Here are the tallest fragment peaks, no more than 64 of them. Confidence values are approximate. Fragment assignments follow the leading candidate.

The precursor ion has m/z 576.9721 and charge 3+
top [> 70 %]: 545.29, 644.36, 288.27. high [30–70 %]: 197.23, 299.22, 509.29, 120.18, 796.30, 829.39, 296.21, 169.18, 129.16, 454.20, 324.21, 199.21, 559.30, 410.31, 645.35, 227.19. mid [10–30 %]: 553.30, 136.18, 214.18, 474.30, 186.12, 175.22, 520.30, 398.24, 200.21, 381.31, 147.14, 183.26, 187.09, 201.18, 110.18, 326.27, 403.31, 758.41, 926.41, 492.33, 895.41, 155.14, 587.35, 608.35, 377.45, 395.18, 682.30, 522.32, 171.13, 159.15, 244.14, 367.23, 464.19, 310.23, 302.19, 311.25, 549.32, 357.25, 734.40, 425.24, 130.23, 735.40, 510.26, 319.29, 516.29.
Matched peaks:
- y1 +K, 147.14
- y3 +C[Carbamidomethyl]F, 454.20
- y4 +V, 553.30
- y5 +Q[Deamidated], 682.30
- y6 +N, 796.30
- y7 +V, 895.41
- y13 2+, 758.41
- b2 +VN, 214.18
- b4 +PV, 410.31
- b5 +V, 509.29
- y1-H2O, 129.16
- b5-NH3, 492.33
- a2, 186.12
- immonium F, 120.18
- b5 isotope, 510.26
Peptide matches: {"VNPVVPEVVNQ[Deamidated]VC[Carbamidomethyl]FK": "favoured, 80%", "VNPVVPEVVN[Deamidated]QVC[Carbamidomethyl]FK": "outside chance, 15%"}
Precursor neutral mass: 1727.894 Da

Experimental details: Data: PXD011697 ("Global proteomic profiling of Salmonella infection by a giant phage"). Species sampled: Salmonella phage SPN3US. Experimental condition: material: cells; medium: M9CA medium with glucose. Enzymatic digestion was performed using trypsin. The mass spectrometer was Orbitrap Fusion Lumos. Fragment masses are of low resolution, good to about 0.5 m/z.